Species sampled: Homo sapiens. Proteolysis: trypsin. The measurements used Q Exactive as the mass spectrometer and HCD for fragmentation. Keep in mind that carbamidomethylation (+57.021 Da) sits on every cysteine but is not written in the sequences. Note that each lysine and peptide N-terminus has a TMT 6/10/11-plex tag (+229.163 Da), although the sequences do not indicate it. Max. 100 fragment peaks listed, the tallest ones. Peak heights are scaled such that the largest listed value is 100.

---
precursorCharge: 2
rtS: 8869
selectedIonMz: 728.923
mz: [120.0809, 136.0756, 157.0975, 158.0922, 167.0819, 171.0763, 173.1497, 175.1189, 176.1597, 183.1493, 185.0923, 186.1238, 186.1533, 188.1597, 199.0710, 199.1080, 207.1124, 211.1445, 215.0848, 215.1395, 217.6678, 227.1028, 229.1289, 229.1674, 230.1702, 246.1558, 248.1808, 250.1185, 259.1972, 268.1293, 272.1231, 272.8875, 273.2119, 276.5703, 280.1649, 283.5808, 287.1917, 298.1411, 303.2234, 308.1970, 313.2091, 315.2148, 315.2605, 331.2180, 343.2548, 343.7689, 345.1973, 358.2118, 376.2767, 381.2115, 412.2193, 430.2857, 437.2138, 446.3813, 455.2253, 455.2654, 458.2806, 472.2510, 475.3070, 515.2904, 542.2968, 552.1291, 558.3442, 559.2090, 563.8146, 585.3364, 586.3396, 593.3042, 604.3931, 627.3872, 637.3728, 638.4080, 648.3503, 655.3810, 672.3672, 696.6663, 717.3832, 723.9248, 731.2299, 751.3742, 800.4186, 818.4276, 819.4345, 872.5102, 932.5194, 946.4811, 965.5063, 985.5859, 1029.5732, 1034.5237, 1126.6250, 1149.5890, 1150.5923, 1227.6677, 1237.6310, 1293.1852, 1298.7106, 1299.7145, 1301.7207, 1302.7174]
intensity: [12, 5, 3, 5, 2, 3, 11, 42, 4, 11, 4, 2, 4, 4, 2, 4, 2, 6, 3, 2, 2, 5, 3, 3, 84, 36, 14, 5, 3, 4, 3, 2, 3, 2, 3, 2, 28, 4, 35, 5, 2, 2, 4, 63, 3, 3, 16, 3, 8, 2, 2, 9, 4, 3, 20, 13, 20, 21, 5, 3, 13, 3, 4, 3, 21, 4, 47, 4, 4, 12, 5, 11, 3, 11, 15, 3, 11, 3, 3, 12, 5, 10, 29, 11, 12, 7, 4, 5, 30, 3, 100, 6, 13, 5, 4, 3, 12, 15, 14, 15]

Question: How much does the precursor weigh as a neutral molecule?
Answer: Result 1455.831 Da; calc: (m/z − 1.00728) × 2.

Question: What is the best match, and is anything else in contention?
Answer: TPPLFSLPEAR
Probability correct: 0.99

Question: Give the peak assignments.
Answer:
imm(F)	120.0809
y1-17	158.0922
y1	175.1189
int PL-28	183.1493
int PE-28	199.1080
int PL	211.1445
int PE	227.1028
y2-17	229.1289
tag ion	230.1702
y2	246.1558
int PEA	298.1411
a1	303.2234
int PPL	308.1970
b1	331.2180
int PLF	358.2118
y4-17	455.2253
int PPLF	455.2654
y4	472.2510
y9(2+)	515.2904
int PPLFS	542.2968
y10(2+)	563.8146
y5	585.3364
b4	638.4080
int PPLFSL	655.3810
y6	672.3672
y7	819.4345
b6	872.5102
y8	932.5194
b7	985.5859
y9	1029.5732
y10	1126.6250